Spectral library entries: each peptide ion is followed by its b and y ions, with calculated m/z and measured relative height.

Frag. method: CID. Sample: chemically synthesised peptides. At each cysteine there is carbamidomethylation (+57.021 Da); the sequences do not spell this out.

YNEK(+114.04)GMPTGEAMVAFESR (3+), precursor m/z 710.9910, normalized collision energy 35
262.151 17 y2
278.114 3 b2
354.687 3 y6++
391.194 15 y3
407.156 4 b3
419.182 1 b6++
420.208 4 y7++
455.726 3 y8++
467.708 1 b7++
518.232 3 b8++
520.247 5 y9++
538.262 84 y4
546.743 3 b9++
548.758 2 y10++
599.282 2 y11++
609.299 100 y5
611.264 18 b10++
646.782 30 b11++
647.808 77 y12++
649.294 34 b4
741.839 7 y14++
761.837 31 b13++
797.355 39 b14++
837.356 63 b6
839.408 41 y7
862.908 9 y15++
870.890 13 b15++
910.445 22 y8
927.430 14 y16++
934.409 2 b7
935.411 14 b16++
978.927 6 b17++
984.451 2 y17++
1035.456 5 b8
1039.488 5 y9
1092.478 3 b9
1096.509 3 y10
1197.557 1 y11
1221.521 2 b10
1292.558 3 b11
1294.610 2 y12
1423.598 2 b12

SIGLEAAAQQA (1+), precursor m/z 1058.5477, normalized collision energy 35
346.172 2 y3
371.229 1 b4
417.209 2 y4
488.246 5 y5
559.283 7 y6
571.309 3 b6
642.346 11 b7
688.326 3 y7
713.383 22 b8
841.441 52 b9
858.432 18 y9
969.500 100 b10

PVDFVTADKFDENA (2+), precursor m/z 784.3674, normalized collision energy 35
312.155 16 b3
333.140 2 y3
419.682 1 y7++
448.167 2 y4
459.224 16 b4
558.292 25 b5
560.787 2 b10++
595.236 5 y5
618.301 14 b11++
628.793 3 y11++
659.340 15 b6
682.822 27 b12++
686.307 2 y12++
723.331 10 y6
730.377 34 b7
735.841 7 y13++
739.844 100 b13++
838.358 18 y7
845.404 17 b8
909.395 19 y8
973.499 7 b9
1010.443 55 y9
1109.511 12 y10
1120.567 10 b10
1235.594 12 b11
1256.579 7 y11
1364.637 15 b12
1371.606 12 y12